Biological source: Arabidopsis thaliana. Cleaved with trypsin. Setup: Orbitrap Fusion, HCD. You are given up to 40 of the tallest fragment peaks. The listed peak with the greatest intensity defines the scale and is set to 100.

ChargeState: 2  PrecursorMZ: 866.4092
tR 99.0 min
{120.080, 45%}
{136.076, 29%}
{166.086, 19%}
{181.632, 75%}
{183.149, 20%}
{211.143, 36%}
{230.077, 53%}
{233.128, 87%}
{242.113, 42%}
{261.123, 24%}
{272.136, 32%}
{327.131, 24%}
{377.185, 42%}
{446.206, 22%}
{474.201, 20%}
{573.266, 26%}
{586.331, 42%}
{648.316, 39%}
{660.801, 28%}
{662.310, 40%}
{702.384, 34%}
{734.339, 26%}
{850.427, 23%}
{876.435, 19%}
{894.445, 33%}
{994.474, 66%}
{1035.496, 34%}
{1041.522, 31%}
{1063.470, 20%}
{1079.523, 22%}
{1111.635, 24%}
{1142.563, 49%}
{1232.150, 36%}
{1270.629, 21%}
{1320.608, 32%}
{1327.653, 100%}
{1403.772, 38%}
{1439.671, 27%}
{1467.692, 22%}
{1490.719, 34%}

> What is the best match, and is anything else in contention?
SGPYGQTFRPDNFVF - very high

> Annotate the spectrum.
imm F: 120.08
imm Y: 136.08
y1: 166.09
internal DN: 230.08
internal PY-28: 233.13
b3: 242.11
internal PY: 261.12
internal PDN: 327.13
internal QTF: 377.19
internal PYGQ: 446.21
internal PDNF: 474.20
internal PDNFV: 573.27
b12^2+: 660.80
b13^2+: 734.34
y7-18: 876.44
y7: 894.45
b9: 994.47
y8: 1041.52
y9: 1142.56
y10: 1270.63
b12: 1320.61
y11: 1327.65
a13: 1439.67
b13: 1467.69
y12: 1490.72

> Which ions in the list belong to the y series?
y1, y7, y8, y9, y10, y11 and y12.

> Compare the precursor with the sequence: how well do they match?
Compared with the calculated m/z (866.4099), the error amounts to -0.8 ppm.

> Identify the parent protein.
Tubulin beta-3 chain (TUBB3, Q9ASR0), residues 78 to 92; it is shared, with other genes numbering 3.

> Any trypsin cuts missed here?
None present.